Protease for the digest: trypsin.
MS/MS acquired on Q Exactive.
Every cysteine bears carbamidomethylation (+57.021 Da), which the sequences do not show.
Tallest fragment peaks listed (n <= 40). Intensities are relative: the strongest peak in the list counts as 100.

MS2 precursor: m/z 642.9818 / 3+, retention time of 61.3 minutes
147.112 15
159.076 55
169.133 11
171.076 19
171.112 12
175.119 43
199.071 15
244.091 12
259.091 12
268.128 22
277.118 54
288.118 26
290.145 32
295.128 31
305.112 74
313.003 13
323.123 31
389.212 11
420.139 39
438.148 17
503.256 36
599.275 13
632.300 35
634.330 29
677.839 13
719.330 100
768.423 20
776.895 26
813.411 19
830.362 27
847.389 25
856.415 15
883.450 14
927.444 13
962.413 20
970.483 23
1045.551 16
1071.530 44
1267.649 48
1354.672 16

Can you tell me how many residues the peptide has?
19 residues.

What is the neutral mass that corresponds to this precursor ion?
1925.924 Da, obtained as 3 × (m/z − 1.00728).

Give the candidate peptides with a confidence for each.
1. SAESPTSPVTSDTGSTFKK (very strong, 99%)

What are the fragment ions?
147.112 = y1+, 159.076 = b2+, 288.118 = b3+, 634.330 = y12++, 677.839 = y13++, 768.423 = y7+, 776.895 = y15++, 883.450 = y8+, 970.483 = y9+, 1071.530 = y10+, 1267.649 = y12+, 1354.672 = y13+